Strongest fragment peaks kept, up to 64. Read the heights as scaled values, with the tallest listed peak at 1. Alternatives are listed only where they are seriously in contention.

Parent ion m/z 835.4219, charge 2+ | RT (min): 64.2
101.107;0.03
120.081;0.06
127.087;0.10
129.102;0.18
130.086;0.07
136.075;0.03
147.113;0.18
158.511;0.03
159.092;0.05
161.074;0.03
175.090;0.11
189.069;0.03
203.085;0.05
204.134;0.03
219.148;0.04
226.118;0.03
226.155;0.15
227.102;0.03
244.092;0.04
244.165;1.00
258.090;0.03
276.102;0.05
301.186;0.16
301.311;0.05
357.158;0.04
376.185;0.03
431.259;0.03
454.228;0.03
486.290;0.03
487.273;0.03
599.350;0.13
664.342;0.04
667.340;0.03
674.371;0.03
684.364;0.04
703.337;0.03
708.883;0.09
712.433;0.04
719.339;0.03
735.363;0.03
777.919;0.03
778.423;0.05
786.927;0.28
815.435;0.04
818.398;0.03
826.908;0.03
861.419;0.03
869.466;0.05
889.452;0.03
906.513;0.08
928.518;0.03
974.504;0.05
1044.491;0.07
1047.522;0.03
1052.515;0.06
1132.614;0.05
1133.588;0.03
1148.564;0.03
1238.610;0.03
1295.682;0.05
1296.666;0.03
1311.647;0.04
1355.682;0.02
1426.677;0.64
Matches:
* GMSVYGLGRQVYDPK [99%]
Mass error: -0.1 ppm; Cleavages seen: 7 of 14; Organism: Mus musculus; Measured neutral mass: 1668.829 Da; Stretches of unproven order: G1-M2, G6-Y12
Marked peaks:
101.107;0.03 "imm(K)"
120.081;0.06 "unassigned"
127.087;0.10 "unassigned"
129.102;0.18 "y1-H2O"
130.086;0.07 "y1-NH3"
136.075;0.03 "imm(Y)"
147.113;0.18 "y1"
158.511;0.03 "unassigned"
159.092;0.05 "unassigned"
161.074;0.03 "a2"
175.090;0.11 "unassigned"
189.069;0.03 "b2"
203.085;0.05 "unassigned"
204.134;0.03 "unassigned"
219.148;0.04 "unassigned"
226.118;0.03 "unassigned"
226.155;0.15 "y2-H2O"
227.102;0.03 "unassigned"
244.092;0.04 "unassigned"
244.165;1.00 "y2"
258.090;0.03 "b3-H2O"
276.102;0.05 "b3"
301.186;0.16 "unassigned"
301.311;0.05 "unassigned"
357.158;0.04 "b4-H2O"
376.185;0.03 "unassigned"
431.259;0.03 "unassigned"
454.228;0.03 "unassigned"
486.290;0.03 "unassigned"
487.273;0.03 "unassigned"
599.350;0.13 "unassigned"
664.342;0.04 "unassigned"
667.340;0.03 "unassigned"
674.371;0.03 "unassigned"
684.364;0.04 "unassigned"
703.337;0.03 "unassigned"
708.883;0.09 "unassigned"
712.433;0.04 "unassigned"
719.339;0.03 "unassigned"
735.363;0.03 "unassigned"
777.919;0.03 "unassigned"
778.423;0.05 "unassigned"
786.927;0.28 "unassigned"
815.435;0.04 "unassigned"
818.398;0.03 "unassigned"
826.908;0.03 "prec-NH3(2+)"
861.419;0.03 "unassigned"
869.466;0.05 "unassigned"
889.452;0.03 "unassigned"
906.513;0.08 "unassigned"
928.518;0.03 "unassigned"
974.504;0.05 "unassigned"
1044.491;0.07 "unassigned"
1047.522;0.03 "unassigned"
1052.515;0.06 "unassigned"
1132.614;0.05 "y10"
1133.588;0.03 "unassigned"
1148.564;0.03 "unassigned"
1238.610;0.03 "unassigned"
1295.682;0.05 "y11"
1296.666;0.03 "unassigned"
1311.647;0.04 "b12"
1355.682;0.02 "unassigned"
1426.677;0.64 "b13"

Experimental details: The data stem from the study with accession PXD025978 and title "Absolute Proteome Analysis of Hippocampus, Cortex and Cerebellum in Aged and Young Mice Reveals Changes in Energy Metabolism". The sample under study is from Mus musculus. Recorded for this sample: strain: C57BL/10J; extract: SDS lysate, MED FASP LysC and trypsin digest. Proteins were proteolysed with trypsin. The peptide ions were fragmented by HCD; the mass spectrometer was Q Exactive HF.